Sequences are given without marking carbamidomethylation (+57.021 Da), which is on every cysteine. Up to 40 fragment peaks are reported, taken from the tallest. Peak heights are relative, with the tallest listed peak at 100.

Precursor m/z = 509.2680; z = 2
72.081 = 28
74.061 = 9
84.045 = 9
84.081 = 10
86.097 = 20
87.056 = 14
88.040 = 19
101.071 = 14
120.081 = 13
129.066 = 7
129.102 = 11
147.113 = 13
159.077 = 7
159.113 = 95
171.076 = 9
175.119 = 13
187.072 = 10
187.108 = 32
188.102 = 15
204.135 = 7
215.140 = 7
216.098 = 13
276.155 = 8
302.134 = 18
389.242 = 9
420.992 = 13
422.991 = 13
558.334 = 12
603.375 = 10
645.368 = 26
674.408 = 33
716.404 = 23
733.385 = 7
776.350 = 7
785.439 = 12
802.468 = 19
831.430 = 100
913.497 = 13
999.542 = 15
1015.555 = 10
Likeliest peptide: SVDASAQALR (confident)
Molecular formula: C41H72N14O16
Precursor error: -3.6 ppm
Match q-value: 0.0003
Measured neutral mass: 1016.521 Da
Order not fixed by the main ion series: S1-V2, A6-L9
Fragment annotation: 831.430 y8, 159.113 a2, 187.108 b2, 72.081 immonium V, 645.368 y6, 716.404 y7, 86.097 immonium L/I, 88.040 immonium D, 302.134 b3, 101.071 immonium Q, 175.119 y1, 558.334 y5, 187.072 DA internal, 84.045 immonium Q-17, 159.077 AS internal

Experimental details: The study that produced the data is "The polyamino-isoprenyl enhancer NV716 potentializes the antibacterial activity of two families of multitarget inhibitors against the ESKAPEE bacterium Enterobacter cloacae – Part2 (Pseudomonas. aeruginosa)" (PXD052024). Sampled organism(s): Pseudomonas aeruginosa BWHPSA046. Conditions of this sample: strain: PAO1; material: total cell lysate; extract: streptavidin enrichment of desthiobiotin-clicked proteins. Cleavage enzyme: trypsin. MS used: Q Exactive Plus. Peaks come from MaxQuant's processed lists, in which most multiply charged fragments are given as 1+.